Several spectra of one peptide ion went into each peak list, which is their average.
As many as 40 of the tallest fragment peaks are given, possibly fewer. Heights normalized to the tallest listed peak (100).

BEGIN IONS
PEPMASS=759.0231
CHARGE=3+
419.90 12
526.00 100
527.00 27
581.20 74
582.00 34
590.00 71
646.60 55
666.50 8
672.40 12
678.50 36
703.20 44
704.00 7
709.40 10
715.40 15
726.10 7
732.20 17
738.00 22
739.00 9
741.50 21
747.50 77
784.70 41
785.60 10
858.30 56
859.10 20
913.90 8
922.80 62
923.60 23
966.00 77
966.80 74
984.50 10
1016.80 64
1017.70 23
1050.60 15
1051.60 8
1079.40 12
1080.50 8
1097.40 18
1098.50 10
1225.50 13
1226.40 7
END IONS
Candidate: GGETSEM[+15.9949]YLIQPDTSSKPYR
Est. probability: 0.99
Mods: oxidation on M7
Bond coverage: 10 of 19
Source protein: Fibrinogen beta chain (Fgb, P14480)
Protein positions: 236-255
Taxon: Rattus norvegicus
Fragment ions: 419.90 is y7^2, 526.00 is y9^2, 590.00 is y10^2, 646.60 is y11^2, 703.20 is y12^2, 784.70 is y13^2, 858.30 is y14^2, 922.80 is y15^2, 966.00 is y16^2, 984.50 is b9, 1016.80 is y17^2, 1050.60 is y9, 1051.60 is y9 M+1, 1079.40 is b10-H2O, 1080.50 is b10-H2O M+1, 1097.40 is b10, 1098.50 is b10 M+1, 1225.50 is b11, 1226.40 is b11 M+1

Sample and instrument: The sample was sourced from Rattus norvegicus. Fragmentation method: CID. Fragments were measured at unit resolution, so match them within 0.5 m/z.